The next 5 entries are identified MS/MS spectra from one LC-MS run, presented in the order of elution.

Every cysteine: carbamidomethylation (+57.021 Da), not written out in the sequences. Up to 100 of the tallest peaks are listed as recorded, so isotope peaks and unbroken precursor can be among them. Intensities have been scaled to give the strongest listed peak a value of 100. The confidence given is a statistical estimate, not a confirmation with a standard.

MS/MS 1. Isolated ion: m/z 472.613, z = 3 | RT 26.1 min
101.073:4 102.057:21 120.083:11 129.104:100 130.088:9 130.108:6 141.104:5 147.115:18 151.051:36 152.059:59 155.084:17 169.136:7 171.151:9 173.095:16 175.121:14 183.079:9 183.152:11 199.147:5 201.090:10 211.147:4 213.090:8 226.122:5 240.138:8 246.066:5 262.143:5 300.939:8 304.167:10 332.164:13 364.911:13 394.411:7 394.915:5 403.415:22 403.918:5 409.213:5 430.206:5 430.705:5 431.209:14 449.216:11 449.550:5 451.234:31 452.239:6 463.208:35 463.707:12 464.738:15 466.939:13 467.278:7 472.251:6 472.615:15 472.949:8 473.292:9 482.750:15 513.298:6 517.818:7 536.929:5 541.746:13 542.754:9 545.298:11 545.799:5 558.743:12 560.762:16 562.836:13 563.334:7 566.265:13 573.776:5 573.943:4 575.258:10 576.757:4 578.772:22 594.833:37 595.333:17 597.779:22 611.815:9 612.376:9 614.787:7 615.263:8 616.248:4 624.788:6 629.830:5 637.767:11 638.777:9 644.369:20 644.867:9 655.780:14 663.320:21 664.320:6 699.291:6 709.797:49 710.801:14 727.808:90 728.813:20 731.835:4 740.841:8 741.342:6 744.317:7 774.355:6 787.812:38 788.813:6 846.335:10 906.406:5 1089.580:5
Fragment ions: Imm-Q 101.07, Imm-E 102.06, y1-H2O 129.10, y1-NH3 130.09, y1-H2O isotope 130.11, y1 147.12, b2-NH3 211.15, parent-NH3+++ 466.94, parent-NH3+++ isotope 467.28, parent+++ 472.62, parent+++ isotope 472.95, y9-CH4SO++ 513.30, y9++ 545.30, y9++ isotope 545.80, y10-CH4SO++ 562.84, y10-CH4SO++ isotope 563.33, y10++ 594.83, y10++ isotope 595.33, y11++ 644.37, y11++ isotope 644.87, y9 1089.58
Plausible peptides:
1. KVVAETLRPM(ox)QK (90%)

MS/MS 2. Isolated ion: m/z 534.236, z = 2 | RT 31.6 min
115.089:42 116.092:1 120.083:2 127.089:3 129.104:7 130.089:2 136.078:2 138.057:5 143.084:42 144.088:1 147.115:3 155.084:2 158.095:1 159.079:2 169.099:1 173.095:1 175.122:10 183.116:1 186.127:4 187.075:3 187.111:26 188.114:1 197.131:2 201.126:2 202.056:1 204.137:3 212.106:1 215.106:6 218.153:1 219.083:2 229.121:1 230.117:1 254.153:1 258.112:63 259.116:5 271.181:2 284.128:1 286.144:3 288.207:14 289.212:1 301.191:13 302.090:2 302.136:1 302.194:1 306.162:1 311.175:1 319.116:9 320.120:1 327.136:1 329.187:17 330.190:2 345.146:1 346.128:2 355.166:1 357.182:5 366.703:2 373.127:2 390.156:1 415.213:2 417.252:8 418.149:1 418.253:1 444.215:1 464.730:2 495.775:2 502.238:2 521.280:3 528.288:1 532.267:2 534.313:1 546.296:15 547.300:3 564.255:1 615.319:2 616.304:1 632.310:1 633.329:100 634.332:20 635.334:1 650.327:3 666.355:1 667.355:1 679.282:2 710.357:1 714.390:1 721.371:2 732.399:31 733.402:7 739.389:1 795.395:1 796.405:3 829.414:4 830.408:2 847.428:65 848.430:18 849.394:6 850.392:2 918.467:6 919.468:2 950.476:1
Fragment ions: b2-CH4SO 155.08, y1-NH3 158.10, y1 175.12, b3-CH4SO 212.11, b2 219.08, y2 306.16, parent-CH4SO++ 502.24, y4 564.26, y5 679.28, y7 849.39, y7 isotope 850.39
Plausible peptides:
1. AM(ox)GIDEEMR (90%)

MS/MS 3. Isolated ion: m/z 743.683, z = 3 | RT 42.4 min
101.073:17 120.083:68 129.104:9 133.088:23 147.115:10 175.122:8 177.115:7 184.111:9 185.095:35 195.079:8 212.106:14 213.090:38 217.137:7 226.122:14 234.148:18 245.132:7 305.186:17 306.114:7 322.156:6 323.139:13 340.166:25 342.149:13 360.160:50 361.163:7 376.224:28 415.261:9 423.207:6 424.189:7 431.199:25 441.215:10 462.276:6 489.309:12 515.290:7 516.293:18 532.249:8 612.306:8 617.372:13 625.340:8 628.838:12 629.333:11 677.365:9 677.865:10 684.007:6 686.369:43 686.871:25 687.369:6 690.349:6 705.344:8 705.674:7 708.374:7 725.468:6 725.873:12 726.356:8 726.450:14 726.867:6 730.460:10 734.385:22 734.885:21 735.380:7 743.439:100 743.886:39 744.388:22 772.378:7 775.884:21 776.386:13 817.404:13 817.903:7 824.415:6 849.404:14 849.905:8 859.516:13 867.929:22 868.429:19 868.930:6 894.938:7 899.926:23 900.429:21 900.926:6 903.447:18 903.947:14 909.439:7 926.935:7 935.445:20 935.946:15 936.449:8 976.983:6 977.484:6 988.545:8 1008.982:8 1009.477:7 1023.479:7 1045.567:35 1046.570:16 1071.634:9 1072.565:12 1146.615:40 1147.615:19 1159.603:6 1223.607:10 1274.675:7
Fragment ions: Imm-F 120.08, y1 175.12, a2 185.10, b2-H2O 195.08, b2 213.09, internal-TM(ox)G 306.11, b3-H2O 342.15, b3 360.16, b3 isotope 361.16, b4 431.20, y4 462.28, b5 532.25, y10++ 612.31, y5 625.34, y12++ 690.35, y19+++ 705.34, y19+++ isotope 705.67, y6-CH4SO 708.37, y14-CH4SO++ 743.89, y14-CH4SO++ isotope 744.39, y6 772.38, y14++ 775.88, y14++ isotope 776.39, y15-CH4SO++ 817.40, y15-CH4SO++ isotope 817.90, y15++ 849.40, y15++ isotope 849.91, y16-CH4SO++ 867.93, y16-CH4SO++ isotope 868.43, y16-CH4SO++ 2nd isotope 868.93, y16++ 899.93, y16++ isotope 900.43, y16++ 2nd isotope 900.93, y17-CH4SO++ 903.45, y17-CH4SO++ isotope 903.95, y7 909.44, y17-NH3++ 926.94, y17++ 935.45, y17++ isotope 935.95, y17++ 2nd isotope 936.45, y18-CH4SO++ 976.98, y18-CH4SO++ isotope 977.48, y18++ 1008.98, y18++ isotope 1009.48, y8 1023.48, y9-CH4SO 1072.57, y10-CH4SO 1159.60, y10 1223.61
Plausible peptides:
1. DPFATM(ox)GNGVSLNHM(ox)YSVTR (99%)

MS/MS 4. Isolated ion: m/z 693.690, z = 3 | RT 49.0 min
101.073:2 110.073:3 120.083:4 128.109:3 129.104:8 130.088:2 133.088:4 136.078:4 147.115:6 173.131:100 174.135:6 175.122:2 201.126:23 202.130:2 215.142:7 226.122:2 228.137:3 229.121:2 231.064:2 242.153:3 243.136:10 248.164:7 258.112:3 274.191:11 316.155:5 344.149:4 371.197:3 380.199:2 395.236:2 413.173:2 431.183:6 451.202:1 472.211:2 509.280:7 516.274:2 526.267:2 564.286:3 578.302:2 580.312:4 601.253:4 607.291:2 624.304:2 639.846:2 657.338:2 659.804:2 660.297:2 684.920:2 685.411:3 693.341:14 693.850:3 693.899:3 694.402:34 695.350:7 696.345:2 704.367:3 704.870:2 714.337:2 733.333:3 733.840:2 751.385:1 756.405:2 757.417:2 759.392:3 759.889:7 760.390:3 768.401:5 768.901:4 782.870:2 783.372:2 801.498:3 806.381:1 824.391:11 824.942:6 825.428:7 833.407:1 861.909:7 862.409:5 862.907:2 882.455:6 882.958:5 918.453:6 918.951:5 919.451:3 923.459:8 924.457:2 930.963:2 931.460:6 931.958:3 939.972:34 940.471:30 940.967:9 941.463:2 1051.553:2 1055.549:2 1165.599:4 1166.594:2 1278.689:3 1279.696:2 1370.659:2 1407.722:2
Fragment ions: Imm-Q 101.07, Imm-F 120.08, y1-H2O 129.10, y1-NH3 130.09, y1 147.12, a2 173.13, a2 isotope 174.14, b2 201.13, b2 isotope 202.13, internal-EL-CO 215.14, internal-LN 228.14, internal-ID 229.12, internal-DD 231.06, internal-IQ 242.15, internal-EL 243.14, y2 248.16, internal-QE 258.11, b3 316.16, internal-IDD 344.15, internal-IQE 371.20, y3 395.24, b4-H2O 413.17, b4 431.18, internal-DDIQ 472.21, y4 509.28, y5 624.30, y11++ 639.85, y6 695.35, y12++ 704.37, y12++ isotope 704.87, y13-H2O++ 759.39, y13-NH3++ 759.89, y13-NH3++ isotope 760.39, y13++ 768.40, y13++ isotope 768.90, b7-H2O 783.37, y7-H2O 806.38, y7 824.39, y14++ 824.94, y15++ 882.46, y15++ isotope 882.96, y8 923.46, y8 isotope 924.46, y16-H2O++ 930.96, y16-NH3++ 931.46, y16-NH3++ isotope 931.96, y16++ 939.97, y16++ isotope 940.47, y16++ 2nd isotope 940.97, y16++ 3rd isotope 941.46, y9 1051.55, y10 1165.60, y10 isotope 1166.59, y11 1278.69, y11 isotope 1279.70, y12 1407.72
Plausible peptides:
1. SIDDIQELNKVEADNFTK (99%)

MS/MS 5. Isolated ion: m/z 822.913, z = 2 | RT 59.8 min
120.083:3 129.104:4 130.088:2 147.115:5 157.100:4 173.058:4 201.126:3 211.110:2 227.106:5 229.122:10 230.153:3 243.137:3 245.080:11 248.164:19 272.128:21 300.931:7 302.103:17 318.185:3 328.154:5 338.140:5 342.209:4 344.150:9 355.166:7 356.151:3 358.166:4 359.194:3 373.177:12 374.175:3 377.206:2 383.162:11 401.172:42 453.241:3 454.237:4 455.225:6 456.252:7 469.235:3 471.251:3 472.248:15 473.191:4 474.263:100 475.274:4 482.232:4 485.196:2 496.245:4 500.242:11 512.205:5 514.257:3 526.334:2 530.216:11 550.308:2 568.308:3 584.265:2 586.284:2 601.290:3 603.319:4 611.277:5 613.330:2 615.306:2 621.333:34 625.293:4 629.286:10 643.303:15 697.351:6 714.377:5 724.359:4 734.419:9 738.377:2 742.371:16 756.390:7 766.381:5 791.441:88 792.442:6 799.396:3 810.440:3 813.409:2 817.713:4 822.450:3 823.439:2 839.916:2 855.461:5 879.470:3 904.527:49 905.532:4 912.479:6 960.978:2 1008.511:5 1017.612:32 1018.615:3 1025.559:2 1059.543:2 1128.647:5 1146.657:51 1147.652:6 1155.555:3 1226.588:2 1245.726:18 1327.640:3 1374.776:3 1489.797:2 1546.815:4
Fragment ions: Imm-F 120.08, b3 318.19, y8-NH3++ 496.25, y4 550.31, y6 766.38, y7 879.47, y8 1008.51, y9 1155.56, y10 1226.59, y11 1327.64
Plausible peptides:
1. FGITAM(ox)EITDEVFR (90%)
Another precursor seems to contribute: VGDEVELIGLFPETK, 2+, precursor 823.45. Ions: y1 147.12, b2 157.10, y2 248.16, b3 272.13, y3 377.21, b4 401.17, y4 474.26, b5 500.24, y5 621.33, b6 629.29, y6 734.42, b7 742.37, y7 791.44, b8 855.46, y8 904.53, b9 912.48, y9 1017.61, b10 1025.56, y10 1146.66, y11 1245.73, y12 1374.78, y13 1489.80, y14 1546.82

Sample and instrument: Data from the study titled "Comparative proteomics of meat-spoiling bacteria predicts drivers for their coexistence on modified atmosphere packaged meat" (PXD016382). Experimental condition: material: bacterial cells; medium: meat simulation medium; time: exponential growth phase. The protease here was trypsin. Fragmentation was carried out by HCD, with Q Exactive HF-X as the instrument.